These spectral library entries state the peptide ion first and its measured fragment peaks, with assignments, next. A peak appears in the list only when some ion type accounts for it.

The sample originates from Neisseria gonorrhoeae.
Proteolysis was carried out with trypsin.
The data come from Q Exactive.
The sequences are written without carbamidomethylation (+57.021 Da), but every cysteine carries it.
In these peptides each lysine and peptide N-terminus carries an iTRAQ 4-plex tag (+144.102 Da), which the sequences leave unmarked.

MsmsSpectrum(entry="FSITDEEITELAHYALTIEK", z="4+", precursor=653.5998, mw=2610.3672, moz=np.array([110.0716, 120.0809, 136.0756, 145.1089, 187.1440, 209.1035, 215.1385, 231.0971, 291.2147, 292.1791, 301.1316, 344.1807, 372.1671, 379.2096, 402.2468, 420.2571, 464.3014, 474.2830, 492.2936, 533.3438, 575.3319, 593.3427, 634.3885, 690.3563, 708.3679, 747.4749, 809.4144, 818.5141, 837.4109, 938.4633, 966.4538, 981.5693, 1079.5345, 1118.6249, 1162.5846, 1291.6257, 1493.7551, 1532.8500, 1630.7986, 1793.8696, 1864.9116]), h=np.array([41, 15, 17, 26, 16, 16, 16, 15, 89, 12, 11, 10, 14, 33, 39, 94, 15, 13, 33, 42, 24, 14, 49, 10, 91, 10, 10, 22, 59, 10, 100, 22, 10, 19, 15, 16, 12, 24, 29, 30, 18]), annotation=["imm H", "imm F", "imm Y", "cleaved tag", "internal IT-CO", "internal AH", "internal IT", "internal TE", "y1", "b1", "internal HY", "internal EIT", "internal AHY", "b2", "y2-H2O", "y2", "a3", "b3-H2O", "b3", "y3", "b4-H2O", "b4", "y4", "b5-H2O", "b5", "y5", "a6", "y6", "b6", "a7", "b7", "y7", "b8", "y8", "b9-H2O", "b10-H2O", "b12", "y12", "b13", "b14", "b15"])
Reliability: 0.99

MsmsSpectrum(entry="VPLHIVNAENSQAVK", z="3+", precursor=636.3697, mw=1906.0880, moz=np.array([110.0716, 145.1086, 186.0871, 214.1181, 216.0978, 216.1829, 223.1553, 244.1776, 251.1503, 285.1554, 287.1354, 291.2148, 315.1298, 330.1397, 348.2024, 390.2831, 401.1769, 426.3210, 454.3148, 461.3248, 560.3539, 563.3786, 571.3703, 572.3527, 589.3787, 591.3732, 676.4073, 676.4639, 704.4565, 773.4292, 790.4529, 803.5233, 889.5747, 901.4882, 917.5721, 919.4965, 973.5112, 988.5985, 990.5324, 1087.5511, 1104.5789, 1117.6459, 1186.6235, 1203.6444, 1231.6907]), h=np.array([30, 12, 2, 2, 3, 5, 3, 10, 3, 2, 2, 35, 2, 2, 10, 22, 2, 6, 53, 20, 3, 25, 3, 10, 8, 100, 10, 3, 27, 4, 11, 10, 2, 2, 19, 6, 1, 12, 4, 4, 8, 5, 2, 5, 2]), annotation=["imm H", "cleaved tag", "internal NA", "internal VN", "internal SQ", "a1", "internal LH-CO", "b1", "internal LH", "internal VNA", "internal SQA", "y1", "internal NAE", "internal NSQ", "internal PLH", "y2", "internal NSQA", "a3", "b3", "y3", "internal PLHIV", "a4", "y4-H2O", "y4-NH3", "y4", "b4", "y5", "a5", "b5", "y6-NH3", "y6", "b6", "a7", "y7-H2O", "b7", "y7", "y8-NH3", "b8", "y8", "y9-NH3", "y9", "b9", "y10-NH3", "y10", "b10"])
Reliability: 0.99

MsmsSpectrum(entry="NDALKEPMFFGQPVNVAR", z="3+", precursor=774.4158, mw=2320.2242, moz=np.array([120.0809, 145.1088, 169.1333, 175.1189, 197.1285, 259.1526, 311.1708, 374.1792, 402.2491, 410.2398, 442.2401, 445.2166, 459.2651, 558.2984, 586.3699, 638.3627, 655.3878, 766.4229, 769.8965, 783.4498, 823.4510, 830.4988, 840.4678, 931.5461, 959.5410, 970.5075, 974.5414, 987.5361, 1056.5844, 1134.6063, 1159.6403, 1187.6367, 1265.6562, 1306.6984, 1334.6991, 1362.6985, 1453.7762, 1481.7733, 1491.7397, 1492.7521, 1638.8572, 1666.8455, 1763.9396, 2063.0952]), h=np.array([14, 18, 6, 17, 5, 9, 15, 25, 8, 7, 6, 21, 12, 10, 8, 9, 93, 8, 5, 9, 5, 40, 66, 25, 100, 5, 6, 59, 60, 45, 32, 70, 11, 38, 46, 75, 11, 14, 9, 12, 5, 22, 10, 7]), annotation=["imm F", "cleaved tag", "internal PV-CO", "y1", "internal PV", "b1", "internal PVN", "b2", "internal KE", "internal PVNV", "y4-NH3", "b3", "y4", "b4", "internal ALKE", "y6-NH3", "y6", "y7-NH3", "b11^2+", "y7", "y8-NH3", "b5", "y8", "a6", "b6", "y9-NH3", "y16^2+", "y9", "b7", "y10", "a8", "b8", "y11", "a9", "b9", "y12", "a10", "b10", "y13", "y13 13C", "a12", "b12", "y14", "y17"])
Reliability: 0.99

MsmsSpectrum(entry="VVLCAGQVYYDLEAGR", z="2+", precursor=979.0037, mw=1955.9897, moz=np.array([136.0758, 145.1096, 158.0923, 175.1191, 216.1840, 244.1787, 303.1778, 315.2529, 343.2470, 428.3358, 432.2194, 442.1595, 456.3312, 545.3041, 588.3666, 616.3611, 660.3323, 687.4011, 744.4200, 823.3926, 872.4750, 971.5395, 986.4566, 1085.5272, 1213.5857, 1270.6085, 1341.6411, 1484.6620, 1501.6769, 1614.7666, 1713.8320]), h=np.array([8, 33, 7, 23, 28, 54, 25, 8, 59, 12, 8, 7, 41, 79, 11, 18, 15, 13, 10, 17, 17, 16, 43, 31, 13, 64, 73, 12, 100, 66, 72]), annotation=["imm Y", "cleaved tag", "y1-NH3", "y1", "a1", "b1", "y3", "a2", "b2", "a3", "y4", "internal YYD", "b3", "y5", "a4", "b4", "y6", "b5", "b6", "y7", "b7", "b8", "y8", "y9", "y10", "y11", "y12", "y13-NH3", "y13", "y14", "y15"])
Reliability: 0.99

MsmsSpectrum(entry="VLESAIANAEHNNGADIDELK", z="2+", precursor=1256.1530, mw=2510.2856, moz=np.array([110.0718, 145.1088, 216.1831, 244.1777, 291.2149, 357.2618, 404.2988, 458.3110, 486.3043, 515.3311, 533.3428, 555.3260, 573.3369, 616.3751, 626.3624, 644.3734, 648.3683, 729.4646, 757.4575, 761.4513, 828.4946, 876.4804, 942.5410, 947.5132, 1004.5373, 1013.5790, 1118.5934, 1142.6232, 1215.5979, 1232.6270, 1247.6482, 1279.6864, 1352.6536, 1369.6825, 1393.7096, 1480.7225, 1481.7079, 1498.7239, 1507.7437, 1569.7554, 1683.8016, 1737.8167, 1750.8572, 1867.9240, 1978.9431, 2026.0128, 2221.1008, 2511.2920]), h=np.array([3, 10, 7, 13, 24, 8, 18, 3, 25, 9, 19, 13, 23, 5, 36, 42, 11, 2, 23, 17, 14, 8, 8, 2, 8, 6, 7, 3, 3, 16, 10, 4, 3, 20, 3, 2, 2, 6, 2, 7, 14, 3, 8, 4, 6, 3, 2, 100]), annotation=["imm H", "cleaved tag", "a1", "b1", "y1", "b2", "y2", "a3", "b3", "y3-H2O", "y3", "b4-H2O", "b4", "a5", "b5-H2O", "b5", "y4", "a6", "b6", "y5", "b7", "y6", "b8", "y7", "y8", "b9", "y9", "b10", "y10-NH3", "y10", "precursor-NH3^2+", "b11", "y11-NH3", "y11", "b12", "y12-H2O", "y12-NH3", "y12", "b13", "y13", "y14", "y15-NH3", "b16", "y16", "b18", "y18", "b20", "precursor"])
Reliability: 0.99

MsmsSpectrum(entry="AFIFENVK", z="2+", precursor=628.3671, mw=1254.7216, moz=np.array([120.0810, 145.1087, 188.1510, 216.1458, 233.1647, 261.1593, 277.1177, 291.2142, 335.2191, 363.2136, 390.2823, 391.1608, 448.3038, 476.2981, 487.2986, 504.3254, 595.3732, 615.3560, 623.3672, 633.3679, 752.4077, 763.4141, 780.4349, 866.4481, 893.5219, 1040.5900, 1255.7307]), h=np.array([16, 51, 40, 62, 9, 7, 12, 100, 15, 73, 35, 14, 21, 41, 6, 42, 4, 9, 13, 30, 14, 5, 80, 13, 26, 32, 69]), annotation=["imm F", "cleaved tag", "a1", "b1", "internal FI-CO", "internal FI", "internal FE", "y1", "a2", "b2", "y2", "internal FEN", "a3", "b3", "y3-NH3", "y3", "a4", "y4-H2O", "b4", "y4", "b5", "y5-NH3", "y5", "b6", "y6", "y7", "precursor"])
Reliability: 0.99